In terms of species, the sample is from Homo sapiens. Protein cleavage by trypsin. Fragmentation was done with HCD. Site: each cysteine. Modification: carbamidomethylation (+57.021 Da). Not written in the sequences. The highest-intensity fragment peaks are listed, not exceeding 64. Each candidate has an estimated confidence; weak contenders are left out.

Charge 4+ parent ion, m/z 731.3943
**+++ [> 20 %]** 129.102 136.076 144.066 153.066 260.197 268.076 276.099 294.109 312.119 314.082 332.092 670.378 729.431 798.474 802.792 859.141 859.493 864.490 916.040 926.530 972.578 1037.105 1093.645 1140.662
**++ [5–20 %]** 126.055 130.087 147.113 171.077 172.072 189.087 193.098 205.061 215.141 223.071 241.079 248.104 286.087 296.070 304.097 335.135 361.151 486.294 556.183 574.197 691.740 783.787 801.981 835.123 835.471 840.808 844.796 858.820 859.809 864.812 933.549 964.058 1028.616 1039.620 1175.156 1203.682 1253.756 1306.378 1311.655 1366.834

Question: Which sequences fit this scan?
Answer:
1) [Acetyl]-ECANGYLELLDHVLLTLQKPSPELK (good, 90%)

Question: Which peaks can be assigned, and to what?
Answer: y1-H2O at 129.10, y1-NH3 at 130.09, imm(Y) at 136.08, a1 at 144.07, y1 at 147.11, internal-NG at 172.07, internal-LT at 215.14, y2 at 260.20, a2 at 304.10, b2-H2O at 314.08, b2 at 332.09, internal-NGY at 335.14, y4 at 486.29, b5-H2O at 556.18, b5 at 574.20, y6 at 670.38, y18+++ at 691.74, y19+++ at 729.43, y20+++ at 783.79, y7 at 798.47, y14++ at 801.98, y21+++ at 802.79, y22+++ at 840.81, y15++ at 859.49, y23+++ at 864.49, y16++ at 916.04, y8 at 926.53, y17-NH3++ at 964.06, y17++ at 972.58, y18++ at 1037.11, y9 at 1039.62, y19++ at 1093.65, y10 at 1140.66, y21++ at 1203.68, y11 at 1253.76, y12 at 1366.83

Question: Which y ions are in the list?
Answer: y1, y2, y4, y6, y7, y8, y9, y10, y11, y12, y14, y15, y16, y17, y18, y19, y20, y21, y22 and y23.

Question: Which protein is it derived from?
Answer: Talin-1 (TLN1, Q9Y490), residues 2242 to 2266.

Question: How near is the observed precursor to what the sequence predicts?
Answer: The theoretical m/z is 731.3875, which gives an error of +9.3 ppm.

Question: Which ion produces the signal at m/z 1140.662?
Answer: The ion y10 gives the peak at m/z 1140.662; it corresponds to the last 10 residues (TLQKPSPELK), charge 1+.